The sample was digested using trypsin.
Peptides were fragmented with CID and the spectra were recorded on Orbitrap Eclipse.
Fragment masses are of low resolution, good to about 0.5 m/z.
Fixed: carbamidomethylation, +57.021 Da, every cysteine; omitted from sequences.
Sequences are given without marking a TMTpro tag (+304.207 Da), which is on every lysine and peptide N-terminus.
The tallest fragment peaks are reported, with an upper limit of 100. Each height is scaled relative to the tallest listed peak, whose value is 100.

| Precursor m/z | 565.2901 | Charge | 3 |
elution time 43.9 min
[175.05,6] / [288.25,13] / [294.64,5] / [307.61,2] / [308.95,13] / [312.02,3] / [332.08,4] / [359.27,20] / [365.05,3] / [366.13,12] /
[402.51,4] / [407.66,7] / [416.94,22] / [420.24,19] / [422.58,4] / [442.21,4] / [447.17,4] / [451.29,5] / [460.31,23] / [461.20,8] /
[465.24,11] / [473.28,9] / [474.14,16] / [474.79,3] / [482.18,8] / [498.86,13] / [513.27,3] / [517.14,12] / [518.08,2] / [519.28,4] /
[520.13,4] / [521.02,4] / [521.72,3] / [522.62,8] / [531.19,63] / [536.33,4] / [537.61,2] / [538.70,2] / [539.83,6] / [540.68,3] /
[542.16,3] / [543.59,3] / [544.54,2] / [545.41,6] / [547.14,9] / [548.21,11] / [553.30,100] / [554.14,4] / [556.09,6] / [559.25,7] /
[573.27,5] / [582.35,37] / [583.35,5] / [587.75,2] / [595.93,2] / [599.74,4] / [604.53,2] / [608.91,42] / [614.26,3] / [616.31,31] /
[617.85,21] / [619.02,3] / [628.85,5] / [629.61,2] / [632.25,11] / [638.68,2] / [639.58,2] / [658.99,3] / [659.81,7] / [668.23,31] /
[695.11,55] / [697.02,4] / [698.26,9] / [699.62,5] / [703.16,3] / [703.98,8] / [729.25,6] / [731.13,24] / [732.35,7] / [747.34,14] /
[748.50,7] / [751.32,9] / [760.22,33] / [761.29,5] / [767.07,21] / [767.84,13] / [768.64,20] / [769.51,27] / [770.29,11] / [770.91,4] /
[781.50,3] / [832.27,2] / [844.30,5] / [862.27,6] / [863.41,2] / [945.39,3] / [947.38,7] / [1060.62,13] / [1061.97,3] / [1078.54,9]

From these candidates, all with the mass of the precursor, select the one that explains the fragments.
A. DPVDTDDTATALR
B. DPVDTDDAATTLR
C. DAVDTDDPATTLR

Chosen: A (DPVDTDDTATALR). How many b and y ions does each candidate match? 17 for A, 14 for B and 3 for C.

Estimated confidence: 99%
Peak identities:
175.05 y1+
288.25 y2+
359.27 y3+
460.31 y4+
531.19 y5+
632.25 y6+
747.34 y7+
482.18 y9++
1078.54 y10+
539.83 y10++
420.24 b1+
517.14 b2+
616.31 b3+
416.94 b5++
947.38 b6+
474.14 b6++
582.35 b8++
617.85 b9++
668.23 b10++
703.98 b11++
760.22 b12++
442.21 y4-H2O+
513.27 y5-H2O+
473.28 y9-H2O++
465.24 b6-H2O++
608.91 b9-H2O++
695.11 b11-H2O++
751.32 b12-H2O++
366.13 b4++ or y7-NH3++
461.20 y4+ isotope
518.08 b2+ isotope
748.50 y7+ isotope